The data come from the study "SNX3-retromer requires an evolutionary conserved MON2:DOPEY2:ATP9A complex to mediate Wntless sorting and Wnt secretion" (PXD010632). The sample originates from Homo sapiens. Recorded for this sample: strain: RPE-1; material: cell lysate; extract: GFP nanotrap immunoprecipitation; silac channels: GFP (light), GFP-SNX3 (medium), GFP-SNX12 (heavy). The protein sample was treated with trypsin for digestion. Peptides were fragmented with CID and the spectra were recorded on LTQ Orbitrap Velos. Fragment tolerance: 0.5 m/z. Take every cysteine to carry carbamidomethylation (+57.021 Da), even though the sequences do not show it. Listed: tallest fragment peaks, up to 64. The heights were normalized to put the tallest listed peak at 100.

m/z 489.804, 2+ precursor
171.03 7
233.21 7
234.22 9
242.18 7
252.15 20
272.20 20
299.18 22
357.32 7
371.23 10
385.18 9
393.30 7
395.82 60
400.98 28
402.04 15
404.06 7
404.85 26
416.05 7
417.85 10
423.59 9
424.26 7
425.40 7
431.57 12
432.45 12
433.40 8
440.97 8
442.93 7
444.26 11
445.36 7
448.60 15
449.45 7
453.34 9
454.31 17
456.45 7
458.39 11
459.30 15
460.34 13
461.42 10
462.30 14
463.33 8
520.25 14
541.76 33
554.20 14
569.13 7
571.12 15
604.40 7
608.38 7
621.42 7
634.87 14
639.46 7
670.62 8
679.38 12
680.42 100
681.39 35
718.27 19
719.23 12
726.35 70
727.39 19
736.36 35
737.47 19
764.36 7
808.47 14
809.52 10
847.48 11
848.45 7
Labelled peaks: y2+ at 272.20, y3+ at 371.23, y6+ at 680.42, y7+ at 808.47, y7++ at 404.85, y8++ at 454.31, b2+ at 171.03, b3+ at 299.18, b6+ at 608.38, y7-H2O++ at 395.82, y6+ 13C at 681.39
First choice: AVQPVLVSR[Label:13C(6)15N(4)]
Estimated probability: 0.99
Modifications: a heavy SILAC label on R9 | Elemental formula: C37[13C]6H77N9[15N]4O12 | Calculated mass: 977.5897 Da | From protein: Lysophosphatidylcholine acyltransferase 2 (LPCAT2, Q7L5N7) | Species: Homo sapiens | Precursor neutral mass: 977.593 Da | Residues whose order the peaks leave open: P4-L6, S8-R9